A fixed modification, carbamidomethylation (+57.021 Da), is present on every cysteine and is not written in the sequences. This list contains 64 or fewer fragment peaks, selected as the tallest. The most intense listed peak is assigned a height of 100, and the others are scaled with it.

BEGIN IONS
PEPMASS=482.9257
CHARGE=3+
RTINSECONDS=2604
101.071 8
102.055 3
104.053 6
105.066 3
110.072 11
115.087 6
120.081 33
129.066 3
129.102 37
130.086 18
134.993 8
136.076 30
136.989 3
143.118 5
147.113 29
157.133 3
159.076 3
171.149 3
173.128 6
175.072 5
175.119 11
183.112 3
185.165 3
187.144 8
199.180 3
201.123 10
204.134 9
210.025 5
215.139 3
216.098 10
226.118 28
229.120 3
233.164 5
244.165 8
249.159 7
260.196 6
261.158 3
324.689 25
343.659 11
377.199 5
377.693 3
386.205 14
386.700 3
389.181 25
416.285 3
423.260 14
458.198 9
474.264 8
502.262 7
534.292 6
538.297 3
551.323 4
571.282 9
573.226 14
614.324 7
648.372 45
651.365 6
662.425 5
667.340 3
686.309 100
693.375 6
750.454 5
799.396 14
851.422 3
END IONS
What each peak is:
y1 +K: 147.113
y2 +I: 260.196
y3 +Y: 423.260
y4 +Q: 551.323
y5 +P: 648.372
y5²⁺: 324.689
y11²⁺: 667.340
b2 +LD: 229.120
b5 +RGE: 571.282
b6 +D: 686.309
b6²⁺: 343.659
b7 +L: 799.396
y1-H2O: 129.102
y1-NH3: 130.086
y4-NH3: 534.292
a2: 201.123
internal PQ: 226.118
internal PQY: 389.181
internal DRGE: 458.198
internal LPQY: 502.262
imm. Q: 101.071
imm. E: 102.055
imm. Y: 136.076
Sequence: LDRGEDLPQYIK
Match confidence: 99%
Molecular formula: C64H103N17O21
Error: +2.6 ppm
Share of listed intensity explained: 63%
Backbone bonds with an ion: 9 of 11
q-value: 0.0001
Neutral mass: 1445.755 Da

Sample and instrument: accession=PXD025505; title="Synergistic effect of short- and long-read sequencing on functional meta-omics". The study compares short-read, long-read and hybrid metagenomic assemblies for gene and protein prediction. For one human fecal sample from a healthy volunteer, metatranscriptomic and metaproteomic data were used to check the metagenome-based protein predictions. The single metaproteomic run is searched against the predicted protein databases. Sample details: organism: human gut metagenome; material: feces; clinical group: healthy; extract: protein fraction from sequential DNA/RNA/protein extraction, in-gel tryptic digest. Proteins were cut into peptides with trypsin. MS/MS acquired on Q Exactive HF.